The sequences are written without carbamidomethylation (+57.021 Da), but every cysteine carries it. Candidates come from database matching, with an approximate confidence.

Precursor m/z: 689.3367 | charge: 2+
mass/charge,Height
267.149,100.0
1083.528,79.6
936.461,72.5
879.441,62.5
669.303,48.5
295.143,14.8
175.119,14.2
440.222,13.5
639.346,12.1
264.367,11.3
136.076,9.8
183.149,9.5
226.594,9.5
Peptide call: FFFGPIMTFDR
How sure: very high
PTMs: none | Molecular formula: C68H92N14O15S | Precursor error: +0.1 ppm | Intensity explained: 89% | Backbone bonds with an ion: 5 of 10 | Species: Mus musculus | Precursor neutral mass: 1376.659 Da
Ions assigned: {"y1": 175.119, "y5": 669.303, "y7": 879.441, "y7++": 440.222, "y8": 936.461, "y9": 1083.528, "b2": 295.143, "a2": 267.149}

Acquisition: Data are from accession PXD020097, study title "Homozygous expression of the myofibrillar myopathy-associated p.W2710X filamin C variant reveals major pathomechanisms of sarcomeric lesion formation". The biological source of the sample is Mus musculus. Recorded for this sample: material: soleus muscle fiber sarcoplasm, laser-microdissected; extract: tryptic digest. Peptides were produced with trypsin as the protease. Acquired on Q Exactive.